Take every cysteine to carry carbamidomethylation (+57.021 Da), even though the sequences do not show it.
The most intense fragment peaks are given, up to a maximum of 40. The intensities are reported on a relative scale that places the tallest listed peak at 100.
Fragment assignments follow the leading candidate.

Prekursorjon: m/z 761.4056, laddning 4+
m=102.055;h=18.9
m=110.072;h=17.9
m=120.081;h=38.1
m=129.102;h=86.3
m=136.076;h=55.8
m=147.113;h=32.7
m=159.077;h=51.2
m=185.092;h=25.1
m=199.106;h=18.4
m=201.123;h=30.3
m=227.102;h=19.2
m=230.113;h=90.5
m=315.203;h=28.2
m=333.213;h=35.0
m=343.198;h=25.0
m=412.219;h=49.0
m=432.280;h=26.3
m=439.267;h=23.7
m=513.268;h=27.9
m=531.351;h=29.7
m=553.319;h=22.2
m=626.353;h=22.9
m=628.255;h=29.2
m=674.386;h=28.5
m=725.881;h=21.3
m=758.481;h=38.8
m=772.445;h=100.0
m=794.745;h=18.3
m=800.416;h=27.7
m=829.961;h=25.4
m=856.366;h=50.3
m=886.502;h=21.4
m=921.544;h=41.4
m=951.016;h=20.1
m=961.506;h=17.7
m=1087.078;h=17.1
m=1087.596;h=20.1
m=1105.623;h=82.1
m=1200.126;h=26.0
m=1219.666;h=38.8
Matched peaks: {"y1": 147.113, "y3": 333.213, "y4": 432.280, "y5": 531.351, "y7": 758.481, "y8": 921.544, "y10": 1105.623, "y10 2+": 553.319, "y11": 1219.666, "y12 2+": 674.386, "y14 2+": 772.445, "y15 2+": 829.961, "y16 2+": 886.502, "y17 2+": 951.016, "y20 2+": 1087.078, "y22 2+": 1200.126, "y22 3+": 800.416, "b2": 159.077, "b3": 230.113, "b4": 343.198, "y1-H2O": 129.102, "y3-H2O": 315.203, "b5-H2O": 412.219, "b7-H2O": 626.353, "internal-PS": 185.092, "internal-TP": 199.106, "internal-IS": 201.123, "internal-PE": 227.102, "internal-PVKN": 439.267, "internal-PEGSQE": 628.255, "imm E": 102.055, "imm Y": 136.076}
Possible sequences:
  TGAISLTPEGSQELDPVKNPSYNLVVSVK (0.99)
Cleavages seen: 18 of 28; Source protein: Cadherin-17 (Cdh17, Q9R100); Location: 185-213; Organism: Mus musculus; Neutral mass: 3041.593 Da; Order not fixed by the main ion series: T1-G2, S5-T7, P8-E9, G10-Q12, P16-V17, P20-S21, N23-L24, S27-V28

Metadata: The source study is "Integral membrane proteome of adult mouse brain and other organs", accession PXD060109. Species: Mus musculus. Experimental condition: genotype: wild type; material: intestine; extract: integral membrane fraction (carbonate-extracted); time: adult. Digested with trypsin.